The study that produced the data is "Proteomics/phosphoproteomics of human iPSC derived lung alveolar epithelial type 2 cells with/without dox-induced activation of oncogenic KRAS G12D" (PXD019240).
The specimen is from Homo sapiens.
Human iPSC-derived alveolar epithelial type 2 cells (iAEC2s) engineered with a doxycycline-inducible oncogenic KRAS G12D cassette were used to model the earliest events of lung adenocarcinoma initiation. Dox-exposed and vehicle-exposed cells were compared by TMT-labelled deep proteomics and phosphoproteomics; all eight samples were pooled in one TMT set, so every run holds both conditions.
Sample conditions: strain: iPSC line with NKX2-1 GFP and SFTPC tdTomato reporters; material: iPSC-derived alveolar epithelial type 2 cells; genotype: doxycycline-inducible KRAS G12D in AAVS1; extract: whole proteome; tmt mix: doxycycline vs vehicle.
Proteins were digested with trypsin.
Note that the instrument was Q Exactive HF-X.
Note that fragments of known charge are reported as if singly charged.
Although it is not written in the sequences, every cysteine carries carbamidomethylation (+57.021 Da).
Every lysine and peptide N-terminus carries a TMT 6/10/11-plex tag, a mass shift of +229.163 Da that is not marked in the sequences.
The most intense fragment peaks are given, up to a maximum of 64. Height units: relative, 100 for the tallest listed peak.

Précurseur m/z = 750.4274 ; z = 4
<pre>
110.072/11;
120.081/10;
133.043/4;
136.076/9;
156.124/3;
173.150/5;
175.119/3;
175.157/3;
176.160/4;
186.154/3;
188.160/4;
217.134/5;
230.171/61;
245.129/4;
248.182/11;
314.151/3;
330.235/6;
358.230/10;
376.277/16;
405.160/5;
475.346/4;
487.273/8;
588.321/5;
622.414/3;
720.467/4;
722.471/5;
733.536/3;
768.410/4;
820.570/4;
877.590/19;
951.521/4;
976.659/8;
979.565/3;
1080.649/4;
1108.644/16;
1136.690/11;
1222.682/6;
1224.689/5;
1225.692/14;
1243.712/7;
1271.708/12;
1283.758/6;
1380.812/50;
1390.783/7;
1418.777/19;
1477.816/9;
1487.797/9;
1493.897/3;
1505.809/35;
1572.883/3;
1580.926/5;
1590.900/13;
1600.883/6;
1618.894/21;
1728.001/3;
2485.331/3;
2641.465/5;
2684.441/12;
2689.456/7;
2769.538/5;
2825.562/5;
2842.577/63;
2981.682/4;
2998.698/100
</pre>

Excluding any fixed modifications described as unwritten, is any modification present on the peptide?
No, nothing to report.

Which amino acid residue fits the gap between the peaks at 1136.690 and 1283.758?
Peak-to-peak difference 147.068; matches phenylalanine (F), residue mass 147.068.

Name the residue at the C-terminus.
Lysine [K].

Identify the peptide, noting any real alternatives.
QETYKYFSLPFCVGSKK
ID confidence: 99%

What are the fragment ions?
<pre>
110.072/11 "?";
120.081/10 "imm. F";
133.043/4 "imm. C(cam)";
136.076/9 "imm. Y";
156.124/3 "?";
173.150/5 "?";
175.119/3 "?";
175.157/3 "?";
176.160/4 "?";
186.154/3 "?";
188.160/4 "?";
217.134/5 "int(PF-CO)";
230.171/61 "whole tag";
245.129/4 "int(PF)";
248.182/11 "?";
314.151/3 "?";
330.235/6 "a1+";
358.230/10 "b1+";
376.277/16 "y1+";
405.160/5 "int(PFC)";
475.346/4 "?";
487.273/8 "b2+";
588.321/5 "b3+";
622.414/3 "?";
720.467/4 "?";
722.471/5 "?";
733.536/3 "y2+";
768.410/4 "?";
820.570/4 "y3+";
877.590/19 "y4+";
951.521/4 "?";
976.659/8 "y5+";
979.565/3 "?";
1080.649/4 "a5+";
1108.644/16 "b5+";
1136.690/11 "y6+";
1222.682/6 "?";
1224.689/5 "?";
1225.692/14 "?";
1243.712/7 "a6+";
1271.708/12 "b6+";
1283.758/6 "y7+";
1380.812/50 "y8+";
1390.783/7 "a7+";
1418.777/19 "b7+";
1477.816/9 "a8+";
1487.797/9 "b8-H2O+";
1493.897/3 "y9+";
1505.809/35 "b8+";
1572.883/3 "?";
1580.926/5 "y10+";
1590.900/13 "a9+";
1600.883/6 "b9-H2O+";
1618.894/21 "b9+";
1728.001/3 "y11+";
2485.331/3 "?";
2641.465/5 "y16+";
2684.441/12 "?";
2689.456/7 "?";
2769.538/5 "?";
2825.562/5 "?";
2842.577/63 "?";
2981.682/4 "?";
2998.698/100 "parent+"
</pre>

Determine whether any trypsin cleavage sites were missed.
2 found, after K5 and K16.

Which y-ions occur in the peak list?
y1, y2, y3, y4, y5, y6, y7, y8, y9, y10, y11 and y16.